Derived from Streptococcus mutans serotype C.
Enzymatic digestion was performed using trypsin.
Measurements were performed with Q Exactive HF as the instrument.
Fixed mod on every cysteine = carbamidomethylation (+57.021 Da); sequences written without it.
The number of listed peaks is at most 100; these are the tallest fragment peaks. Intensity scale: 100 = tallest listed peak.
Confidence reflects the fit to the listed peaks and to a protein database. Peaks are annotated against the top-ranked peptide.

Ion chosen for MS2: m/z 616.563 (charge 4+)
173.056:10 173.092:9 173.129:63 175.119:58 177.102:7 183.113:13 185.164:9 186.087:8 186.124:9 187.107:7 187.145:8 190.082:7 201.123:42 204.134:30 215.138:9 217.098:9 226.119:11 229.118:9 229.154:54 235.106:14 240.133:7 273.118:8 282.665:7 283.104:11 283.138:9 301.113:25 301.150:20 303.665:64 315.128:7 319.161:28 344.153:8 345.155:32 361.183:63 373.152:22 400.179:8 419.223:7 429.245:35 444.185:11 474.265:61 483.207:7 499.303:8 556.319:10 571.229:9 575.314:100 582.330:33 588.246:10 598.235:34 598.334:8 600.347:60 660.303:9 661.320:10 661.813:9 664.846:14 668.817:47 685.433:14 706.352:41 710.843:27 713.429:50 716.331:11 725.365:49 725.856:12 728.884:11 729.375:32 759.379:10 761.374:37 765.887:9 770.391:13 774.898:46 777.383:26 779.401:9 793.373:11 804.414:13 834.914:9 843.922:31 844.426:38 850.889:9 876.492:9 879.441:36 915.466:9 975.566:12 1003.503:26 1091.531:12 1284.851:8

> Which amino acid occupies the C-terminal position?
Arginine (R).

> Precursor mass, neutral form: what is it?
2462.223 Da, which is the difference m/z − 1.00728 multiplied by 4.

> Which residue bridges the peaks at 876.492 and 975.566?
The gap amounts to 99.074; the matching residue is valine (V) at residue mass 99.068.

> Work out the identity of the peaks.
175.119 (y1 +R), 361.183 (y3 +AD), 474.265 (y4 +L), 575.314 (y5 +T), 706.352 (y6 +M), 777.383 (y7 +A), 499.303 (b5), 600.347 (b6 +T), 713.429 (b7 +I), 876.492 (b8 +Y), 975.566 (b9 +V), 664.846 (b12++ +THD), 728.884 (b13++ +Q), 779.401 (b14++ +T), 843.922 (b15++ +E), 879.441 (b16++ +A), 725.365 (b20+++), 273.118 (y2-NH3), 344.153 (y3-NH3), 759.379 (y7-H2O), 582.330 (b6-H2O), 598.334 (b11-H2O++), 770.391 (b14-H2O++), 834.914 (b15-H2O++), 685.433 (a7), 173.092 (int AT), 173.129 (int VT-CO), 183.113 (int VT-H2O), 187.145 (int TI-CO), 201.123 (int VT), 215.138 (int TI), 844.426 (b15++ 13C)

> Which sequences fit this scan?
1. RIGATTIYVTHDQTEAMTLADR, 99%